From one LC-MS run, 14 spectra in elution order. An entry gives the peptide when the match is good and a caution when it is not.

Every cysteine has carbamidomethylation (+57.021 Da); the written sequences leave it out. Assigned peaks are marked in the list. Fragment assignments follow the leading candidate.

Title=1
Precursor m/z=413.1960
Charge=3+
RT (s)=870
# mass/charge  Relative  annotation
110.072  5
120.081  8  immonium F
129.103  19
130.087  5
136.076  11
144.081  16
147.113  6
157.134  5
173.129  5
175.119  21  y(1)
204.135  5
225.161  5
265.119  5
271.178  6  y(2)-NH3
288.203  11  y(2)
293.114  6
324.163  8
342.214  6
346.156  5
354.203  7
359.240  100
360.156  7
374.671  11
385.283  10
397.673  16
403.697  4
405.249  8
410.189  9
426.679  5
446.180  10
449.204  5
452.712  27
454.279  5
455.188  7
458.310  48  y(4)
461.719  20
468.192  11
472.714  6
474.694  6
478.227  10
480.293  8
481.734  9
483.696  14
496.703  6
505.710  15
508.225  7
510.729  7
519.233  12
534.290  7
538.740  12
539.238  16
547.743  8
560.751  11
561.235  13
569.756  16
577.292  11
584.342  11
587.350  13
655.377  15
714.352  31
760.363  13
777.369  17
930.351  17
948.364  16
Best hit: DFWDTDAVIR
Confidence: 20%
Competing matches: VGM[Oxidation]DDVDEALR at M+2, probability 15%

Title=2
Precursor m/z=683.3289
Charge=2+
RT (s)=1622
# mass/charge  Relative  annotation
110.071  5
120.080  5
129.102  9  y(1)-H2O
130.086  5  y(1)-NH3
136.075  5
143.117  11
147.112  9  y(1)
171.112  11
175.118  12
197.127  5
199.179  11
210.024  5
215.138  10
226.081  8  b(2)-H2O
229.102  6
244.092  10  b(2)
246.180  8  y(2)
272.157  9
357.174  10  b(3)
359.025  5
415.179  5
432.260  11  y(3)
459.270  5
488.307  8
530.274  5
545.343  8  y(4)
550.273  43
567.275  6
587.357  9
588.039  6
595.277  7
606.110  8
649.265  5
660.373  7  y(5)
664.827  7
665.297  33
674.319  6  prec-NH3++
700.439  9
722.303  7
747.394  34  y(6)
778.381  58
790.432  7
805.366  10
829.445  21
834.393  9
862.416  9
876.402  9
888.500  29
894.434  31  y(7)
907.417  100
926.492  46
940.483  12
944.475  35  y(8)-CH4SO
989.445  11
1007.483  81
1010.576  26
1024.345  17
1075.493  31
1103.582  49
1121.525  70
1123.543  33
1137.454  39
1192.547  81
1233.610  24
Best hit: ENLNM[Oxidation]SDLWVK at M+1
Confidence: 90%
Theoretical neutral mass: 1363.6442 Da | Order not shown by the fragments: E1-N2

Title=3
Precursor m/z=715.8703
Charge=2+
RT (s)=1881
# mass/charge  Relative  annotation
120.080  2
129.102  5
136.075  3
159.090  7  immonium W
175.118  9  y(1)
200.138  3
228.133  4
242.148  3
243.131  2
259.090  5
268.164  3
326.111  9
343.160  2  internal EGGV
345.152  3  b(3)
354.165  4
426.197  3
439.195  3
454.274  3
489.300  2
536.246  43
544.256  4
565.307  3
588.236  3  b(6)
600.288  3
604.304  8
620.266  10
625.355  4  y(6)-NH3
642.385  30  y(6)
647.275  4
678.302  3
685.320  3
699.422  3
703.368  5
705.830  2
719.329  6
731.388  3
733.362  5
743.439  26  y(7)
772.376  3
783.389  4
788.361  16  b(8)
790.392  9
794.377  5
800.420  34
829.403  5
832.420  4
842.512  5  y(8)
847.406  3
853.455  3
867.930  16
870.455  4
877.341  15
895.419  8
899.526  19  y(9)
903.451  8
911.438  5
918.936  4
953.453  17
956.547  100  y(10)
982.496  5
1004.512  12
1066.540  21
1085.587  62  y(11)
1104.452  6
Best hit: SAWEGGVTPGSIIR at M+1
Confidence: 99%
Theoretical neutral mass: 1428.7361 Da | Order not shown by the fragments: S1-W3, P9-I13

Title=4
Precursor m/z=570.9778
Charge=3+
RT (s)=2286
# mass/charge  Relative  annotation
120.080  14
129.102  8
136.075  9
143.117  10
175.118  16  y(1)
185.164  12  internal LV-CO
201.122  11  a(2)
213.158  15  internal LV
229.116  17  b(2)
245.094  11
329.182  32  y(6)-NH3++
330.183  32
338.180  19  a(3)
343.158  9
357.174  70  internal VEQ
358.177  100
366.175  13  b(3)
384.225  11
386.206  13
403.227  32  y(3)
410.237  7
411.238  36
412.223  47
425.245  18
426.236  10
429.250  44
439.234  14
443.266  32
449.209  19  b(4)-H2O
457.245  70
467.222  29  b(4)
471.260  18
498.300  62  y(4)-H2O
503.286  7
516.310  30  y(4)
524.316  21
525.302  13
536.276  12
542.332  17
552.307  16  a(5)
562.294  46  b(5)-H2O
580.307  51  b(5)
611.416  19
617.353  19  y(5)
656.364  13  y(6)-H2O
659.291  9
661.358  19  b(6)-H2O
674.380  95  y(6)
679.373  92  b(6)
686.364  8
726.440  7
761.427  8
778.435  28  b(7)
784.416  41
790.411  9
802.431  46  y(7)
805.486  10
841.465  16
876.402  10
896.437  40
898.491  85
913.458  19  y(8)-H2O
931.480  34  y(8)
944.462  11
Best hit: DLHTLVVEQGTILDR at M+2
Confidence: 99%
Theoretical neutral mass: 1707.9155 Da | Order not shown by the fragments: D1-L2, L13-D14

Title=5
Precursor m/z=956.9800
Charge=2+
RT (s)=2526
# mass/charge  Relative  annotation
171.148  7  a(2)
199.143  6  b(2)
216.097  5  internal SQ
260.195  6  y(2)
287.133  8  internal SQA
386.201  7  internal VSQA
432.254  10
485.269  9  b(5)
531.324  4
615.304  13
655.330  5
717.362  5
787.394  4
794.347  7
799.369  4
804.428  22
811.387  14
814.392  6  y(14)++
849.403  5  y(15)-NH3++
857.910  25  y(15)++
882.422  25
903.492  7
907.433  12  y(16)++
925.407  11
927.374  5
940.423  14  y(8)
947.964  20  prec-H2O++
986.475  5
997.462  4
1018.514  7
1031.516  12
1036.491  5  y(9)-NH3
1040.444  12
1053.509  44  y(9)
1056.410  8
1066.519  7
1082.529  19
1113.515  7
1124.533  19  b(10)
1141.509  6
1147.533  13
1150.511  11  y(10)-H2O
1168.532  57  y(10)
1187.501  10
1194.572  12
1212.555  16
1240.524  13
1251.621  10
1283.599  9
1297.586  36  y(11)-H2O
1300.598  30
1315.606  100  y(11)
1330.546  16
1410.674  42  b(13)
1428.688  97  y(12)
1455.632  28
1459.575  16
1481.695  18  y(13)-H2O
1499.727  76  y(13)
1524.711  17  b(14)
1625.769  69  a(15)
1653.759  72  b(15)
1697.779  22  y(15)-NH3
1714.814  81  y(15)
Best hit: VVSQALFDLEATNNELK, carrying a sodium ion in place of a proton (+21.982 Da) at an undetermined site
Confidence: 90%

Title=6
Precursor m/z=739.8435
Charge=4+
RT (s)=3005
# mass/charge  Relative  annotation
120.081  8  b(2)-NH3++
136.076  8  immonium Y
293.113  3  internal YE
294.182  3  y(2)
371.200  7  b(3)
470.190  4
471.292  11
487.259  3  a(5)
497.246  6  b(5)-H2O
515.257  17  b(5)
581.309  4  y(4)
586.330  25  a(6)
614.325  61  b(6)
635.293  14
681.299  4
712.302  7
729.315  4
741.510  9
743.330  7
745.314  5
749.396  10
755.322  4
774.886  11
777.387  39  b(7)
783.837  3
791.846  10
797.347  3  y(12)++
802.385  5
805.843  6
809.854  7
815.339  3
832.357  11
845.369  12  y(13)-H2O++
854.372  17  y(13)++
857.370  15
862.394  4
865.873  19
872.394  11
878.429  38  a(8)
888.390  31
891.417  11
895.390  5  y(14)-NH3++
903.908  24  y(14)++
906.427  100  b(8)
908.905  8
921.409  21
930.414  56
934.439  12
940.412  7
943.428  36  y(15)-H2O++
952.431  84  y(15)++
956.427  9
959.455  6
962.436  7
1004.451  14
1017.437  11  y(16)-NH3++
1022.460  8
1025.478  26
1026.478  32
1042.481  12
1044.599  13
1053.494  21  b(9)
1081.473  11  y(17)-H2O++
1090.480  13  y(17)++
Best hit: RVDGSVYEFPVNQTFNENQITWFK and a potassium ion in place of a proton (+37.956 Da), position not fixed by the fragments
Confidence: 40%

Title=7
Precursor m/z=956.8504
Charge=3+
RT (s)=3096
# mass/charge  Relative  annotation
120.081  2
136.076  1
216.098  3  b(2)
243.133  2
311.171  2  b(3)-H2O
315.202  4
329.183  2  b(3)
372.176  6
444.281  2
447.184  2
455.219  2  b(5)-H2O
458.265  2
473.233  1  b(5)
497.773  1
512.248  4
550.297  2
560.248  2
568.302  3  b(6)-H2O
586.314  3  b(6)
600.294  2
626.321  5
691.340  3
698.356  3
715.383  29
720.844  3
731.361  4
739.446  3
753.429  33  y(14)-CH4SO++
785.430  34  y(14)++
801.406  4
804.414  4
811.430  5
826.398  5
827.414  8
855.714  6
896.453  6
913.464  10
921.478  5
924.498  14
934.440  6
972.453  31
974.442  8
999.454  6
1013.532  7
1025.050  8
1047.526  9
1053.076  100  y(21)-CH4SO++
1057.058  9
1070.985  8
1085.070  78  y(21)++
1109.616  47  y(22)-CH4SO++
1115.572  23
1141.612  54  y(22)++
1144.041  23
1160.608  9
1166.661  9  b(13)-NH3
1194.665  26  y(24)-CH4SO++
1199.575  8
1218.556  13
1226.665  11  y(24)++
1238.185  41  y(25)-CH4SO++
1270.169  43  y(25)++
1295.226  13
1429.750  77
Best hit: SQLSGLIGSLAGVDLRPM[Oxidation]SLGLSHSLSR at M+1
Confidence: 90%
Theoretical neutral mass: 2866.5335 Da | Order not shown by the fragments: S1-Q2, G8-D14, L15-R28

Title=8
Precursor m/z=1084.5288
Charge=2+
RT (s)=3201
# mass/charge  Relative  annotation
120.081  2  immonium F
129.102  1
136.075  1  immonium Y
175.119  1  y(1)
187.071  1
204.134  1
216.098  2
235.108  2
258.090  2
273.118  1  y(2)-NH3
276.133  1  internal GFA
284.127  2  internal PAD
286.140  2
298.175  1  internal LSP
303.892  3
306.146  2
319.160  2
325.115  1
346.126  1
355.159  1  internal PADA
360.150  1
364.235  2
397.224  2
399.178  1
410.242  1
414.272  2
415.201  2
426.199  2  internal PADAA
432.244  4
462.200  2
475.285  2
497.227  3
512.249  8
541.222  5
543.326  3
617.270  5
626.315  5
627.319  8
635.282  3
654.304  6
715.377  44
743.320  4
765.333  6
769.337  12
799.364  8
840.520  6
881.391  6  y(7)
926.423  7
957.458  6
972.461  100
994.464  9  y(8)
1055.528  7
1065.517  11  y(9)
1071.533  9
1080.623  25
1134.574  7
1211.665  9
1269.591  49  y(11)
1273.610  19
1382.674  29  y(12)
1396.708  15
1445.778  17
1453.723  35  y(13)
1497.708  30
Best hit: SLSPADAAALGFALGHYSFDR at M+2
Confidence: 55%

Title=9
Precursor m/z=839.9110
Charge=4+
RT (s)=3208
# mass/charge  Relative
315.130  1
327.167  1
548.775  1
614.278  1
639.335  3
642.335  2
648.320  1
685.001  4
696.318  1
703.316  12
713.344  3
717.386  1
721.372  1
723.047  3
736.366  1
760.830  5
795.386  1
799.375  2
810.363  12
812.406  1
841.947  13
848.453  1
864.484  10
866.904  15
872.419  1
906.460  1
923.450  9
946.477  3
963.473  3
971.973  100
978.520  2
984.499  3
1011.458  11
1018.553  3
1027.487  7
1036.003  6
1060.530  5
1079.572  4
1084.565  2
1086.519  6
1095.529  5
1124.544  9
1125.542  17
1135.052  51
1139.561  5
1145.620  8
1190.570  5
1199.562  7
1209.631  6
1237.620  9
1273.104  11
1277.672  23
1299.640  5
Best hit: none found

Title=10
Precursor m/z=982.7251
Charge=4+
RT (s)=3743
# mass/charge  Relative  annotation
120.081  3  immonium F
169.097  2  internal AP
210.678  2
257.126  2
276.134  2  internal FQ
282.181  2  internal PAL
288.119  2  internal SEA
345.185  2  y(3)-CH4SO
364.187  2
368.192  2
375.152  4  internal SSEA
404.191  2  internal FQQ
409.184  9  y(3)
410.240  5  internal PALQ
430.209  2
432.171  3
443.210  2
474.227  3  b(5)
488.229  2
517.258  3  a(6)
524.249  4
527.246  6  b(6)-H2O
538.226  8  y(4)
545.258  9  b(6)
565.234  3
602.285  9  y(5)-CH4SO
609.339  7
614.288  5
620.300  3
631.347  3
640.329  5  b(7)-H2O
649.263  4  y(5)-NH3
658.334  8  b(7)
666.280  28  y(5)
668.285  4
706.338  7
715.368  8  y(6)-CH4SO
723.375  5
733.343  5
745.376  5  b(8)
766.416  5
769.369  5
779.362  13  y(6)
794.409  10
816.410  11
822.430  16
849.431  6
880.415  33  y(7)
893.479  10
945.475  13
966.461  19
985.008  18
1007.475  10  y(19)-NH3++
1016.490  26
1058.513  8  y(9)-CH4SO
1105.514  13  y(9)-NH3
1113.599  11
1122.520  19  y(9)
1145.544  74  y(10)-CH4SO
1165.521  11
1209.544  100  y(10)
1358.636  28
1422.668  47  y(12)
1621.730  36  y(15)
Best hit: GISSEAISEAYSAFQQGVAPALQGAANVSNQTIQESM[Oxidation]R at M+1
Confidence: 40%
Competing matches: GISSEAISEAYSAFQQGVAPALQ[Deamidated]GAANVSNQTIQESM[Oxidation]R, probability 30%; GISSEAISEAYSAFQQGVAPALQGAAN[Deamidated]VSNQTIQESM[Oxidation]R, probability 15%

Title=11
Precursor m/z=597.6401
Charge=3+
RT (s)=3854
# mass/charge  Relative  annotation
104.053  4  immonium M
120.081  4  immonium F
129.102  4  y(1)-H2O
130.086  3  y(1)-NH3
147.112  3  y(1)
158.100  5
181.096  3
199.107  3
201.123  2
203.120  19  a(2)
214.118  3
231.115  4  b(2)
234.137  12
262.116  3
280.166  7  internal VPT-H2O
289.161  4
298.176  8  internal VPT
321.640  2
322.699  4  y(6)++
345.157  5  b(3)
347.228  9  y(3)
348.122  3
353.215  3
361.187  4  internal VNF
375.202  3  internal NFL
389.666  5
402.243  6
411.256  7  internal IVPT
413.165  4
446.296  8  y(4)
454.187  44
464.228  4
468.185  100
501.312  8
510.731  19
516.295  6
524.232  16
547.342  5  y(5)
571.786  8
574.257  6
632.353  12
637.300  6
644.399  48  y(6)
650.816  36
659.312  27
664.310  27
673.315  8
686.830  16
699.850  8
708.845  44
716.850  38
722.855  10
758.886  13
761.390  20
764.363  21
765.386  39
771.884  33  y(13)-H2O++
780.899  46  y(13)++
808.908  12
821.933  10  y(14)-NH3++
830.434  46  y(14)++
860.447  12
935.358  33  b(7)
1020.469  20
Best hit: MVNFLYEIVPTVLSK plus a potassium ion in place of a proton (+37.956 Da), site not determined
Confidence: 90%

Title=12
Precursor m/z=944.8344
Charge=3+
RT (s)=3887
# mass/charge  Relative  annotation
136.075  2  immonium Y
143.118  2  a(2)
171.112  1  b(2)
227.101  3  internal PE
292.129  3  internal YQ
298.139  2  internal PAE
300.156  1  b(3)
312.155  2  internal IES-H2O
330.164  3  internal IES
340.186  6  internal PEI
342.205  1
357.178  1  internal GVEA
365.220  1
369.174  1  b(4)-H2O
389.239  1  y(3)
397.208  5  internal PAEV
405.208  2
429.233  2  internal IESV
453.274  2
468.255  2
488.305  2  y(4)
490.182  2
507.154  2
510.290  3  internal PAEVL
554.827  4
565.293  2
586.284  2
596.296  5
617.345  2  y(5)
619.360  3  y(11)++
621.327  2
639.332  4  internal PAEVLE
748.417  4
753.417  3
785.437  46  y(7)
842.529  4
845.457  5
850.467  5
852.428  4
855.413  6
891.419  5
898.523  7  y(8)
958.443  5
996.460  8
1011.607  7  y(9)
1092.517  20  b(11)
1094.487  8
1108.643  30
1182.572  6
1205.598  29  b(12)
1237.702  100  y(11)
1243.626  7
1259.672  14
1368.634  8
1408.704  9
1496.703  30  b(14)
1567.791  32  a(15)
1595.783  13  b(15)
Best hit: GIESVEGVEAVIYQVPEILPAEVLEK and a sodium ion in place of a proton (+21.982 Da), position not fixed by the fragments
Confidence: 40%

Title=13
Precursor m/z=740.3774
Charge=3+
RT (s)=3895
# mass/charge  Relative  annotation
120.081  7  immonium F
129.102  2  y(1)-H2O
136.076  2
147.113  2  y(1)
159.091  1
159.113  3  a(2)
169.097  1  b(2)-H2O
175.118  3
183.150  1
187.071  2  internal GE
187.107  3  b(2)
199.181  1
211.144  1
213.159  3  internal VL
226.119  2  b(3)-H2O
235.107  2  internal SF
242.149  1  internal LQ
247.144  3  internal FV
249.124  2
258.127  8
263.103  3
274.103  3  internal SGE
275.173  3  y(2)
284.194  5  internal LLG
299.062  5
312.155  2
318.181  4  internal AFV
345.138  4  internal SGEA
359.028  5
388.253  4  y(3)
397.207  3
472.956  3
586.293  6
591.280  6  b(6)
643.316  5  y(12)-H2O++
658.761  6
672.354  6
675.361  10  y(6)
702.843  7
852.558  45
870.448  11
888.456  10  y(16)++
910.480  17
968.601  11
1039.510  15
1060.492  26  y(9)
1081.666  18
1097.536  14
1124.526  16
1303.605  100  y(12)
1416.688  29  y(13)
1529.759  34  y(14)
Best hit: VSGEAFVLLGSVESFESALQK with a sodium ion in place of a proton (+21.982 Da); the site is not settled
Confidence: 90%

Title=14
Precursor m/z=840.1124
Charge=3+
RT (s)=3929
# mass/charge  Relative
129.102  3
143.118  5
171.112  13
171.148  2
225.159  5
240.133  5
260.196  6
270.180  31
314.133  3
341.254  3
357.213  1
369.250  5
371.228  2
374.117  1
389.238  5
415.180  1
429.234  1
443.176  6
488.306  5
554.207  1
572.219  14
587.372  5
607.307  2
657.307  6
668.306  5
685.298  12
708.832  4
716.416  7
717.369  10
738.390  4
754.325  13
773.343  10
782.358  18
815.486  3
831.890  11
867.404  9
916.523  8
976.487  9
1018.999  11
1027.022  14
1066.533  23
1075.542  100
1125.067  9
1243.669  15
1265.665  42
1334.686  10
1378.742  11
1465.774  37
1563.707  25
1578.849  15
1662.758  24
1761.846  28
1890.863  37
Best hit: no peptide assigned

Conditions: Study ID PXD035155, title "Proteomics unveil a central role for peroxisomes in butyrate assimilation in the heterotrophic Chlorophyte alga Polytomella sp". The sample originates from Polytomella sp. SAG 198.80. Sample conditions: strain: SAG 198.80; material: cells; medium: HAP medium with acetate (1 gC/L); time: exponential growth phase. Enzyme: trypsin. The mass spectrometer was Q Exactive HF.